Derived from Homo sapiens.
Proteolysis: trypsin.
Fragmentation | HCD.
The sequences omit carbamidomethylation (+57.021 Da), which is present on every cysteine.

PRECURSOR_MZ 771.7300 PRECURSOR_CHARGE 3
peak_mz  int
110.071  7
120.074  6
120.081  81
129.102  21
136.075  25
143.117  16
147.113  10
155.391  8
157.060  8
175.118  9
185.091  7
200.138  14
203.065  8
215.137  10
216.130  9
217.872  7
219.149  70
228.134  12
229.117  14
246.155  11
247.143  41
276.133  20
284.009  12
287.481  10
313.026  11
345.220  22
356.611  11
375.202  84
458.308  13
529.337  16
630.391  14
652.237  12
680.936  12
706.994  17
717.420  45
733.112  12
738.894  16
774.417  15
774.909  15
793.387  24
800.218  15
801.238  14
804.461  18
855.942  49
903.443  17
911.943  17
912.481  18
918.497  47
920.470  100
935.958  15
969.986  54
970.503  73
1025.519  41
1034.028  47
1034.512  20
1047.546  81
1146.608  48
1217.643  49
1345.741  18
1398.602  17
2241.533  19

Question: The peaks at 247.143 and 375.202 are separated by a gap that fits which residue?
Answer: The gap amounts to 128.059; the matching residue is glutamine (Q) at residue mass 128.059.

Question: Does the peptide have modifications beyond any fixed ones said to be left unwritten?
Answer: None.

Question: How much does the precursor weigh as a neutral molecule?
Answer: Taking the proton mass 1.00728 off the m/z and then multiplying by 3 gives 2312.168 Da.

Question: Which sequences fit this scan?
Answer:
#1 VFQVEYAMKAVENSSTAIGIR, probability 90%

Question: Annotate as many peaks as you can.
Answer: 120.081 (immonium F), 136.075 (immonium Y), 175.118 (y1), 200.138 (KA internal), 219.149 (a2), 228.134 (QV internal), 229.117 (VE internal), 247.143 (b2), 276.133 (FQ internal), 345.220 (y3), 375.202 (b3), 458.308 (y4), 529.337 (y5), 630.391 (y6), 717.420 (y7), 738.894 (y14^2+), 774.417 (y15^2+), 804.461 (y8), 855.942 (y16^2+), 911.943 (y17-NH3^2+), 918.497 (y9), 920.470 (y17^2+), 969.986 (y18^2+), 1025.519 (y19-NH3^2+), 1034.028 (y19^2+), 1047.546 (y10), 1146.608 (y11), 1217.643 (y12), 1345.741 (y13)